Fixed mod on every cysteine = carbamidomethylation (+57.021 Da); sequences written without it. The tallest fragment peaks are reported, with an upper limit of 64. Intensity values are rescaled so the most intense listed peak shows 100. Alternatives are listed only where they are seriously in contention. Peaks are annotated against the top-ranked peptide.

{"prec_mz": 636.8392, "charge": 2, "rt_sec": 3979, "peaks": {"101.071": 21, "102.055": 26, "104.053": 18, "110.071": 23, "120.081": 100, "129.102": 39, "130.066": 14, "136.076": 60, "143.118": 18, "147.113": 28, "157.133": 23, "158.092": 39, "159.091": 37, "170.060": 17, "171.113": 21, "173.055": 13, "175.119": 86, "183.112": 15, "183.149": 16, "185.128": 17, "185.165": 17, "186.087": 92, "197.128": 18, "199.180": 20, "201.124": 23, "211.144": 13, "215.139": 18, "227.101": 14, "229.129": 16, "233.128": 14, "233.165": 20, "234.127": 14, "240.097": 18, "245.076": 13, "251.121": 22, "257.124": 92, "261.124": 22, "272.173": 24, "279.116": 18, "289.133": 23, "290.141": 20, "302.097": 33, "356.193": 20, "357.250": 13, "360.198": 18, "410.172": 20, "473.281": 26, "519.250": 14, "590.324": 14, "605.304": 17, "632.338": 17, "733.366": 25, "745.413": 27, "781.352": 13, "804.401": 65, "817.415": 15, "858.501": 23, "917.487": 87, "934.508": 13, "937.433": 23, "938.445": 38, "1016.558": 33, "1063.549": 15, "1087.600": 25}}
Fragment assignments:
175.119 y1
605.304 y5
733.366 y6
804.401 y7
917.487 y8
1016.558 y9
1087.600 y10
186.087 b2
257.124 b3
356.193 b4
240.097 b3-NH3
158.092 a2
229.129 a3
101.071 immonium Q
104.053 immonium M
Best candidate: NAAVLAQALMDR [99%]
Mods: none
Theoretical neutral mass: 1271.6656 Da
Share of listed intensity explained: 37%
Observed mass: 1271.664 Da
Order not shown by the fragments: N1-A2, A8-D11

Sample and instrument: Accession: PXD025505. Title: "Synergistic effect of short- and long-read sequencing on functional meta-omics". The study compares short-read, long-read and hybrid metagenomic assemblies for gene and protein prediction. For one human fecal sample from a healthy volunteer, metatranscriptomic and metaproteomic data were used to check the metagenome-based protein predictions. The single metaproteomic run is searched against the predicted protein databases. Recorded for this sample: organism: human gut metagenome; material: feces; clinical group: healthy; extract: protein fraction from sequential DNA/RNA/protein extraction, in-gel tryptic digest. The enzyme used for digestion was trypsin. The peptides were measured on Q Exactive HF.